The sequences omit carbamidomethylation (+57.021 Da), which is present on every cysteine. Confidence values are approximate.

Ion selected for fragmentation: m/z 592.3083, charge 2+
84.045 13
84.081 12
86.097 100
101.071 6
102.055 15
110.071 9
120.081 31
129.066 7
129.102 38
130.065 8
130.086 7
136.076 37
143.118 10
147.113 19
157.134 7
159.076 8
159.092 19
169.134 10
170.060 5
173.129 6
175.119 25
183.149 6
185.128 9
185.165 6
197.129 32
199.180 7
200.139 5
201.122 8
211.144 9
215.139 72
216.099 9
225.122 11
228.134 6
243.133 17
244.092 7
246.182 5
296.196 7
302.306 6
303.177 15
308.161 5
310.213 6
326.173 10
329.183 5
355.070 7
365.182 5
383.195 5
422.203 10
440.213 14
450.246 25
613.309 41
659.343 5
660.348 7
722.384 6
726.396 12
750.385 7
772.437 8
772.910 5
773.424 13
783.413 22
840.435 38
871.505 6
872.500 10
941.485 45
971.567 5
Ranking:
1) ELTGGLYFGAR	99%
Formula: C54H82N14O16; Intensity explained: 62%; Bonds covered: 8 of 10; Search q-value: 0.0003; Order not fixed by the main ion series: E1-L2, G9-A10
Annotation:
- Imm-E-H2O, 84.045
- Imm-L/I, 86.097
- int(GA-CO), 101.071
- a1, 102.055
- Imm-F, 120.081
- int(GA), 129.066
- Imm-Y, 136.076
- int(TG), 159.076
- y1, 175.119
- a2, 215.139
- int(TGG), 216.099
- b2-H2O, 225.122
- int(GGL), 228.134
- b2, 243.133
- y3, 303.177
- b3-H2O, 326.173
- int(LTGG), 329.183
- b4-H2O, 383.195
- b5-H2O, 440.213
- y4, 450.246
- y5, 613.309
- y6, 726.396
- y7, 783.413
- y8, 840.435
- y9, 941.485

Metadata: Digest: trypsin.